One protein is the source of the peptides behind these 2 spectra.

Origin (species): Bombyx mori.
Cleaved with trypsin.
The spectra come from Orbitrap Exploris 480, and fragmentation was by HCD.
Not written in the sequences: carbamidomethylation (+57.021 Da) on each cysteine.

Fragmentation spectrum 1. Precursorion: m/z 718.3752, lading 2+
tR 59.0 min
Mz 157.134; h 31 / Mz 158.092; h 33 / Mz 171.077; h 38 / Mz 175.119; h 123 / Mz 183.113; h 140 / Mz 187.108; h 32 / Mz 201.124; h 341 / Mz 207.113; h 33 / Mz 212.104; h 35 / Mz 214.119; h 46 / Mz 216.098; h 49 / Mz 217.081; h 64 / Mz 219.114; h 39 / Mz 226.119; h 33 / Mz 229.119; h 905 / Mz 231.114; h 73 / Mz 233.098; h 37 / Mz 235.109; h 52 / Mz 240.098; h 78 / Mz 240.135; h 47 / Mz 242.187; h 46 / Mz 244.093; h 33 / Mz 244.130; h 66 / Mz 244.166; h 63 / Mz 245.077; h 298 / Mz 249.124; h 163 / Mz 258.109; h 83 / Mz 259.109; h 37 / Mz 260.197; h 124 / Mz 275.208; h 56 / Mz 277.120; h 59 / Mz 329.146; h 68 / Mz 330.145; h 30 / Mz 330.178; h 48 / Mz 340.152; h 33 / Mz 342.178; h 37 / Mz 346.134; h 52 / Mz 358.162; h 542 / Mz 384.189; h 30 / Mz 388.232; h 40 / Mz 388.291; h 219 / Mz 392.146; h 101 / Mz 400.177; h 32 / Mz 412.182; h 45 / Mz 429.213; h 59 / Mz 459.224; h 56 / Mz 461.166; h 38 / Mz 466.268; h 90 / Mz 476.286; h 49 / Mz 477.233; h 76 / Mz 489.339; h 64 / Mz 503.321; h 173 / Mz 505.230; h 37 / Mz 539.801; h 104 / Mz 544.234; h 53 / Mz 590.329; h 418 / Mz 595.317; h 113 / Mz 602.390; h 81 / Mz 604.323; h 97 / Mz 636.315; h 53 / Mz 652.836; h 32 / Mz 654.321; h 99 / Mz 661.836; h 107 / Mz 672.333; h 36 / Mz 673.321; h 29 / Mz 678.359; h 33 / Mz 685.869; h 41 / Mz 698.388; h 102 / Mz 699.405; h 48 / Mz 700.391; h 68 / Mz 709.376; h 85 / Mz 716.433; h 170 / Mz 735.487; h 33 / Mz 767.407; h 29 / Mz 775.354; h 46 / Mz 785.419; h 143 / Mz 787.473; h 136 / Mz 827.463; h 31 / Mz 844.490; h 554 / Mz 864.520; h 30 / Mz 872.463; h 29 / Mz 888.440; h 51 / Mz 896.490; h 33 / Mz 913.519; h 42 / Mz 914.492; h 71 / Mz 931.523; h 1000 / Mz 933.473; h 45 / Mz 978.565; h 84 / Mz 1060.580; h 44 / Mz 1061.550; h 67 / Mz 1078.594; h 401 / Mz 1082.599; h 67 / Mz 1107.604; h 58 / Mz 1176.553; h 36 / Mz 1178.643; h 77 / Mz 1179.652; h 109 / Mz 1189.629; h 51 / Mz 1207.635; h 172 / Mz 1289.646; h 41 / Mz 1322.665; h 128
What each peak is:
201.12,a2
207.11,int. FS-CO
214.12,int. NV
216.10,int. SGA
217.08,int. DE-CO
229.12,b2
235.11,int. FS
242.19,y2-H2O
244.13,int. DK
245.08,int. DE
249.12,int. EF-CO
259.11,int. EF-H2O
260.20,y2
277.12,int. EF
329.15,int. NVD
330.15,int. SGAN
340.15,b3-H2O
342.18,int. GANV
358.16,b3
388.29,y3
392.15,int. DEF
466.27,y9²⁺
477.23,a4
503.32,y4
505.23,b4
539.80,y10²⁺
595.32,y11-H2O²⁺
602.39,y5
604.32,y11²⁺
636.32,b12-H2O²⁺
652.84,y12-H2O²⁺
661.84,y12²⁺
699.41,y6-NH3
709.38,prec-H2O²⁺
716.43,y6
787.47,y7
827.46,y8-NH3
844.49,y8
913.52,y9-H2O
914.49,y9-NH3
931.52,y9
1060.58,y10-H2O
1078.59,y10
1176.55,b11
1189.63,y11-H2O
1207.64,y11
1289.65,b12
1322.67,y12
Sequences that fit:
#1 LDEFSGANVDKLK	secure

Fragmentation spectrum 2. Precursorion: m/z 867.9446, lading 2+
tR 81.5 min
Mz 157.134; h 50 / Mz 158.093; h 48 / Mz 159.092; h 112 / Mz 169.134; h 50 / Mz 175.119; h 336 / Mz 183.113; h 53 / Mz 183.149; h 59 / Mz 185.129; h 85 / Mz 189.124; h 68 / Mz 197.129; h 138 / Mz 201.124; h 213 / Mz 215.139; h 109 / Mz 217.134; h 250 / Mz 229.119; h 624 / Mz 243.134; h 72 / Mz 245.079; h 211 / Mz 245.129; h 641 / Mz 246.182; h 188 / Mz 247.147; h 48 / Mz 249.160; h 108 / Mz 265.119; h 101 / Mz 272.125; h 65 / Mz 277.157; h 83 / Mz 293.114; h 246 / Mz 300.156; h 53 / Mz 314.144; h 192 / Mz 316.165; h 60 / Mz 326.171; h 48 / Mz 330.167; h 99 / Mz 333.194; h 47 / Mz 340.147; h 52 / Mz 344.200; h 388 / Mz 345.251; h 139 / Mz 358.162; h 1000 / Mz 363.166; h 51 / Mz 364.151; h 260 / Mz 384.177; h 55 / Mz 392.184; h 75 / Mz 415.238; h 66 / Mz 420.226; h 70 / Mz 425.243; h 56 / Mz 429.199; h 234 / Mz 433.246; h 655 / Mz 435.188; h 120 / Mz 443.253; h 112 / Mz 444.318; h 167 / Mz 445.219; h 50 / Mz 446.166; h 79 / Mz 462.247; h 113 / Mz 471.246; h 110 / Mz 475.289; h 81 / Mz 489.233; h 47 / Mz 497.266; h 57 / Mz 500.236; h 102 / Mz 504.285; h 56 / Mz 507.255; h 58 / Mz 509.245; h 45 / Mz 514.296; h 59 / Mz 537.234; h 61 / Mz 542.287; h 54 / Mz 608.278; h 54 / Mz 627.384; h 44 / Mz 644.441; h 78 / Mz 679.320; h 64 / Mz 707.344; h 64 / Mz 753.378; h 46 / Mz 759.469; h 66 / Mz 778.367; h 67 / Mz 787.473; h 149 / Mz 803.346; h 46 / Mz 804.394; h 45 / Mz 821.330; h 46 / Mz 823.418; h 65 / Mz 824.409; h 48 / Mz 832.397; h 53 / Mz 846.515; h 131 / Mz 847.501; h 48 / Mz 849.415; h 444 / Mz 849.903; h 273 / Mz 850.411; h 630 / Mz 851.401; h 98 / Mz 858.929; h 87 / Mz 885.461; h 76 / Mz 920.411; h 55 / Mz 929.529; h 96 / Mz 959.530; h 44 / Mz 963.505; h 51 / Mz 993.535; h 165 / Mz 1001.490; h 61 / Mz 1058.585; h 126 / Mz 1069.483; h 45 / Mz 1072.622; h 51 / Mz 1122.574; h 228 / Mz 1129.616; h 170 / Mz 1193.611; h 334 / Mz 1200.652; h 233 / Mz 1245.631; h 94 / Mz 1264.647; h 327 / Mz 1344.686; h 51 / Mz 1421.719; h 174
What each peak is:
201.12,a2
229.12,b2
246.18,y2
272.13,int. AAE
330.17,a3
340.15,b3-H2O
345.25,y3
358.16,b3
415.24,y8-NH3²⁺
429.20,int. DEIA
443.25,a4
444.32,y4
471.25,b4
497.27,y9²⁺
542.29,b5
644.44,y6
759.47,y7
929.53,y9-CH4SO
993.54,y9
1122.57,y10
1129.62,y11-CH4SO
1193.61,y11
1200.65,y12-CH4SO
1264.65,y12
Sequences that fit:
#1 LDEIAAEM(ox)SDSIVVVK	secure

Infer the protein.
Thioredoxin (778509, A0FDR1).

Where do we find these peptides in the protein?
LDEIAAEMSDSIVVVK (42-57), LDEFSGANVDKLK (87-99).

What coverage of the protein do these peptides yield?
27% (29 of 106 residues).